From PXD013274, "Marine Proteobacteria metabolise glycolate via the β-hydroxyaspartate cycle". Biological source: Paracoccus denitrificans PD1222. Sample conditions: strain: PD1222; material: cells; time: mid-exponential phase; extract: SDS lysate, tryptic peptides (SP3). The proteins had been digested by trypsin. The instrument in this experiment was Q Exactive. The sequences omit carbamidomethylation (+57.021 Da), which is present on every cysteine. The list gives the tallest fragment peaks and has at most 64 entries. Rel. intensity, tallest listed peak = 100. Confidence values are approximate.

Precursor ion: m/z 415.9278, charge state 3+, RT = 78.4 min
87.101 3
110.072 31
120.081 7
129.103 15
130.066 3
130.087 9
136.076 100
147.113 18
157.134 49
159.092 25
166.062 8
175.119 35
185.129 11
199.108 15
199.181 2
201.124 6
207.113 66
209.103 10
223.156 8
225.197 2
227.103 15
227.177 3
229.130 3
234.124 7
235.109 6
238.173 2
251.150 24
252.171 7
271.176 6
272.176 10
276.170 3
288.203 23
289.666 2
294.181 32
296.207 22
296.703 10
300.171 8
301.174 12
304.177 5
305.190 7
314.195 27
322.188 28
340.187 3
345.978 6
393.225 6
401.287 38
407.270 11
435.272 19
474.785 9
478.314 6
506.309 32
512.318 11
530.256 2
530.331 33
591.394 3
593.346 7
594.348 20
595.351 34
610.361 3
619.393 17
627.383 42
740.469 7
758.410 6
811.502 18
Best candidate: AILHALPEILR, probability 0.99
Molecular formula: C58H100N16O14; Theoretical neutral mass: 1244.7605 Da; Precursor error: +0.9 ppm; Bonds covered: 9 of 10; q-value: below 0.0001; Protein's organism: Paracoccus denitrificans; Neutral mass: 1244.762 Da; Residues whose order the peaks leave open: A1-I2
Fragment matches:
87.101 3 n/a
110.072 31 Imm-H
120.081 7 n/a
129.103 15 n/a
130.066 3 n/a
130.087 9 n/a
136.076 100 n/a
147.113 18 n/a
157.134 49 a2+
159.092 25 n/a
166.062 8 n/a
175.119 35 y1+
185.129 11 b2+
199.108 15 int(PE-CO)
199.181 2 int(IL-CO)
201.124 6 n/a
207.113 66 n/a
209.103 10 int(HA)
223.156 8 int(LH-CO)
225.197 2 n/a
227.103 15 int(PE)
227.177 3 int(IL)
229.130 3 n/a
234.124 7 n/a
235.109 6 n/a
238.173 2 n/a
251.150 24 int(LH)
252.171 7 n/a
271.176 6 y2-NH3+
272.176 10 n/a
276.170 3 n/a
288.203 23 y2+
289.666 2 n/a
294.181 32 n/a
296.207 22 n/a
296.703 10 n/a
300.171 8 n/a
301.174 12 n/a
304.177 5 n/a
305.190 7 y5-H2O++
314.195 27 y5++
322.188 28 int(LHA)
340.187 3 int(LPE)
345.978 6 n/a
393.225 6 n/a
401.287 38 y3+
407.270 11 n/a
435.272 19 b4+
474.785 9 y8++
478.314 6 a5+
506.309 32 b5+
512.318 11 y4-H2O+
530.256 2 n/a
530.331 33 y4+
591.394 3 a6+
593.346 7 n/a
594.348 20 n/a
595.351 34 n/a
610.361 3 y5-NH3+
619.393 17 b6+
627.383 42 y5+
740.469 7 y6+
758.410 6 n/a
811.502 18 y7+